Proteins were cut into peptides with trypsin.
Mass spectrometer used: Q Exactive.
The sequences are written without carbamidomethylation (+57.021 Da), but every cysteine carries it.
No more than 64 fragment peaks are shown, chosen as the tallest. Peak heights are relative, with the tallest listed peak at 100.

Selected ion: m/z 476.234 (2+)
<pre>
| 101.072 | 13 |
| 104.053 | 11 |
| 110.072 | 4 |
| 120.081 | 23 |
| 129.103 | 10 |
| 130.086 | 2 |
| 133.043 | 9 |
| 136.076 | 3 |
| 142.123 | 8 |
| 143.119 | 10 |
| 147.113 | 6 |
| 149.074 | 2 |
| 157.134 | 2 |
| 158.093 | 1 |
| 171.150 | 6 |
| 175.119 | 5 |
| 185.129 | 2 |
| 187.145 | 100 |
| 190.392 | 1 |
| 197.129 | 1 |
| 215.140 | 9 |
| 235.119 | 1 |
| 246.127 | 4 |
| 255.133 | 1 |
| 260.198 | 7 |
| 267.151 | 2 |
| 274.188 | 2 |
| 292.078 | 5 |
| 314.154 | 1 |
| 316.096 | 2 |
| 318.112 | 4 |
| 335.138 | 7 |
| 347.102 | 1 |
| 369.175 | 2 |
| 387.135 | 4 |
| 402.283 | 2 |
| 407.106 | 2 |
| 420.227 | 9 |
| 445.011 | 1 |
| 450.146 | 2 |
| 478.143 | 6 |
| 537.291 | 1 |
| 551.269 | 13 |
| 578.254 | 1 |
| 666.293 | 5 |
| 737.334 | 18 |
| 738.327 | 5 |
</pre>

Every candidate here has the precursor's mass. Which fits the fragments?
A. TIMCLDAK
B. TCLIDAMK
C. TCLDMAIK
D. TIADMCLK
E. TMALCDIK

D
Matched b and y ion counts: 4 for A, 1 for B, 2 for C, 8 for D and 2 for E.

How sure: 99%
Fragment annotation: a2 187.15 | y6 737.33 | y4 551.27 | imm. M 104.05 | y1-H2O 129.10 | imm. C(cam) 133.04 | y3 420.23 | b2 215.14 | y2 260.20 | int ADMC 478.14 | y1 147.11 | y5 666.29 | int MC 292.08 | int ADM 318.11 | y1-NH3 130.09 | int IA 185.13 | int DMC 407.11 | int IA-CO 157.13 | y6++ 369.18 | b2-H2O 197.13